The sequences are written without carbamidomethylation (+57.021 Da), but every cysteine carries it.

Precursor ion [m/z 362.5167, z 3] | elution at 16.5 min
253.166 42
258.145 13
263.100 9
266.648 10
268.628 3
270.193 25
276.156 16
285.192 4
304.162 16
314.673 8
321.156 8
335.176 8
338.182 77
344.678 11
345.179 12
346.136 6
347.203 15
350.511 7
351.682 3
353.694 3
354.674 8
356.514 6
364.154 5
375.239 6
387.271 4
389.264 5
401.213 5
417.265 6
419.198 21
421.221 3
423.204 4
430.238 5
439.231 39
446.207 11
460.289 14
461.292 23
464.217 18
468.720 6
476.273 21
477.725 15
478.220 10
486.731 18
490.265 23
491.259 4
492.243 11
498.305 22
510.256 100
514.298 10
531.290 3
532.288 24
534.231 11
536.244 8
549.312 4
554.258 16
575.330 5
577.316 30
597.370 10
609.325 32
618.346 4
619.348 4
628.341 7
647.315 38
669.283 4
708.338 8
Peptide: LRFDDTYR
Estimated probability: 0.99
Not ruled out: none found
Theoretical neutral mass: 1084.5302 Da; Precursor mass error: -1.7 ppm; Explained intensity: 40%; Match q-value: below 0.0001; Taxon: Myxococcus xanthus; Precursor neutral mass: 1084.528 Da; Order not shown by the fragments: Y7-R8
Matched peaks: 253.17 (b2-NH3), 266.65 (b4^2+), 268.63 (y4-H2O^2+), 270.19 (b2), 321.16 (y2-NH3), 338.18 (y2), 356.51 (precursor-H2O^3+), 389.26 (a3), 417.27 (b3), 421.22 (y3-H2O), 439.23 (y3), 477.73 (y7-H2O^2+), 478.22 (y7-NH3^2+), 486.73 (y7^2+), 532.29 (b4), 534.23 (RFDD internal), 536.24 (y4-H2O), 554.26 (y4), 647.32 (b5), 669.28 (y5)

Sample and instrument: Organism of origin: Myxococcus xanthus DK 1622. Enzyme: trypsin. Fragmentation by HCD; spectra measured on Orbitrap Exploris 480.